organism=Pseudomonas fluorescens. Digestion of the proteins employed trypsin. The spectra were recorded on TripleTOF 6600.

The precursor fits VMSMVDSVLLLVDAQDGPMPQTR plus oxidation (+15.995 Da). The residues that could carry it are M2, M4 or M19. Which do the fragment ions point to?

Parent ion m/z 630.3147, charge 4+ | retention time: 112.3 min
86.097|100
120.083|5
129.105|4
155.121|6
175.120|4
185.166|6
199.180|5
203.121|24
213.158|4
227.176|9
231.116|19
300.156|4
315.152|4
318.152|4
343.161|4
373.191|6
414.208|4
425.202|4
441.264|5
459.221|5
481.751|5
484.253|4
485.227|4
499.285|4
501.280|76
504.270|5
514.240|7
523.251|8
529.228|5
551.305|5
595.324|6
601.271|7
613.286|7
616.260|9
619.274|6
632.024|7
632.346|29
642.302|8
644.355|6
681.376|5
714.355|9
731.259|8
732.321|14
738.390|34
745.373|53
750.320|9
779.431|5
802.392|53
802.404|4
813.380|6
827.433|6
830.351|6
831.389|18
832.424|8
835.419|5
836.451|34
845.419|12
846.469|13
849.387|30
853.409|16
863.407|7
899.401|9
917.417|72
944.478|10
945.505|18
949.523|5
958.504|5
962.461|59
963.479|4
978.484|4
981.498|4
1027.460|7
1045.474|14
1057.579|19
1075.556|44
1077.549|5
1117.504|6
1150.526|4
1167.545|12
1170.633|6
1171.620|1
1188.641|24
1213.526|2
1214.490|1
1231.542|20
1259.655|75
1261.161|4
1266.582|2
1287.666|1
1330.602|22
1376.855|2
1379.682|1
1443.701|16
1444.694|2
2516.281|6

The modification must be on M19, not on M4, to fit y6 at 745.373, y8 at 917.417 and b9 at 962.461. y6 at 745.373, y8 at 917.417 and b9 at 962.461 can be matched with the modification on M19, but not with it on M2. The modified site is M19, giving VMSMVDSVLLLVDAQDGPM[+15.9949]PQTR.

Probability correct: 0.99
Annotated peaks: 175.12 y1 +R, 501.28 y4 +PQT, 745.37 y6 +PM[+15.9949], 373.19 y6^2, 802.39 y7 +G, 917.42 y8 +D, 1045.47 y9 +Q, 1231.54 y11 +DA, 1330.60 y12 +V, 1443.70 y13 +L, 231.12 b2 +VM, 318.15 b3 +S, 750.32 b7, 849.39 b8 +V, 962.46 b9 +L, 1075.56 b10 +L, 1188.64 b11 +L, 484.25 y4-17, 738.39 y7-64, 899.40 y8-18, 1027.46 y9-18, 514.24 y9-18^2, 1167.55 y11-64, 1213.53 y11-18, 831.39 b8-18, 1170.63 b11-18, 203.12 a2, 199.18 int(LL-28), 227.18 int(LL), 86.10 imm. L/I, 1444.69 y13 iso1